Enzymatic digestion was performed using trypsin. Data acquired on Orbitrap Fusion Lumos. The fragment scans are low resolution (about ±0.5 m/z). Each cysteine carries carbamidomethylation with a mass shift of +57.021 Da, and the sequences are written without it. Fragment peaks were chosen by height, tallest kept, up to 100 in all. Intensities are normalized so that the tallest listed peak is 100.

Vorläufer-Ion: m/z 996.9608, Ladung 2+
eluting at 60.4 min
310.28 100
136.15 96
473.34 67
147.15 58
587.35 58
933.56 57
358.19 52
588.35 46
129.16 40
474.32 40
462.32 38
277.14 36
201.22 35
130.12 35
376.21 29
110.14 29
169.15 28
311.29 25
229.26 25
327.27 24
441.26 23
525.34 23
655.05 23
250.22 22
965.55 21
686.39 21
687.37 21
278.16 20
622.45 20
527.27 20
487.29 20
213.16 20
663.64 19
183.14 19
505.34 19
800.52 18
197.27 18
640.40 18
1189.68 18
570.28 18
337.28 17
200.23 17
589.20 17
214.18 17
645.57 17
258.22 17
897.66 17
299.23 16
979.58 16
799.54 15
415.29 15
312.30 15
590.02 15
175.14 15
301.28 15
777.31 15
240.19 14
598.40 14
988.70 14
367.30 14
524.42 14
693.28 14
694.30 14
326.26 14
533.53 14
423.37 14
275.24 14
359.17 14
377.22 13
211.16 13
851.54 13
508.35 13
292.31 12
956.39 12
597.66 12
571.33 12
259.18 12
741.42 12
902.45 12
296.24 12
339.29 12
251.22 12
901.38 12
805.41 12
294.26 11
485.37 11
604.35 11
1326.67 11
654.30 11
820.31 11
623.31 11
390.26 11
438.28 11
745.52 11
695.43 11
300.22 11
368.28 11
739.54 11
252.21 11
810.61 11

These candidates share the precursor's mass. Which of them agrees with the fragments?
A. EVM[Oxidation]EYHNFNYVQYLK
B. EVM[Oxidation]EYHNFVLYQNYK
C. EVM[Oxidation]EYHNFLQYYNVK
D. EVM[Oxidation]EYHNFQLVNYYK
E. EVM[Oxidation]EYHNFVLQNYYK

The answer is D.

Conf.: secure
Peak identities: y_1 +K at 147.15; y_2 +Y at 310.28; y_3 +Y at 473.34; y_4 +N at 587.35; y_5 +V at 686.39; y_6 +L at 799.54; y_10++ at 663.64; b_2 +EV at 229.26; b_3 +M[Oxidation] at 376.21; b_4 +E at 505.34; b_6 +YH at 805.41; y_1-H2O at 129.16; y_4-NH3 at 570.28; b_2-H2O at 211.16; b_3-H2O at 358.19; b_4-H2O at 487.29; b_7-H2O at 901.38; b_7-NH3 at 902.45; a_2 at 201.22; a_5 at 640.40; a_6 at 777.31; immonium H at 110.14; immonium Y at 136.15; b_3-H2O isotope at 359.17